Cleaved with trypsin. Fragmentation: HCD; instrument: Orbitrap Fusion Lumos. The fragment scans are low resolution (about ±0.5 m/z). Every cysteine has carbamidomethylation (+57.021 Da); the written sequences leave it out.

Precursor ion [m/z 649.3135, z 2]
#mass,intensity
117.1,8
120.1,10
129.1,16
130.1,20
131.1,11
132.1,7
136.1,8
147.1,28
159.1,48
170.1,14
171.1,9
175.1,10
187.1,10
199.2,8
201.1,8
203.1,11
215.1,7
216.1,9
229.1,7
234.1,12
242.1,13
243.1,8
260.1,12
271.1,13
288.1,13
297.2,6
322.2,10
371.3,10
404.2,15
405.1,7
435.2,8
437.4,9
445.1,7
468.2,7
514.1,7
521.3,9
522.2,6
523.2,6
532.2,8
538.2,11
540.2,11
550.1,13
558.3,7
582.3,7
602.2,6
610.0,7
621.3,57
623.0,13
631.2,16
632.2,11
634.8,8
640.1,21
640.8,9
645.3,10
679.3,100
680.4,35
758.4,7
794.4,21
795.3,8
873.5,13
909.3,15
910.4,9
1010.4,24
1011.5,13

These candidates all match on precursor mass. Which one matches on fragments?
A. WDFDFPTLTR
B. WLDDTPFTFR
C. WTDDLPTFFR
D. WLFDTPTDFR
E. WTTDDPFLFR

E

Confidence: 99%
Peak annotations:
| m/z | ion |
|---|---|
| 120.1 | imm F |
| 175.1 | y1 |
| 260.1 | a2 |
| 288.1 | b2 |
| 322.2 | y2 |
| 435.2 | y3 |
| 582.3 | y4 |
| 602.2 | b5-NH3 |
| 640.1 | prec-H2O++ |
| 679.3 | y5 |
| 680.4 | y5 iso1 |
| 794.4 | y6 |
| 795.3 | y6 iso1 |
| 909.3 | y7 |
| 910.4 | y7 iso1 |
| 1010.4 | y8 |
| 1011.5 | y8 iso1 |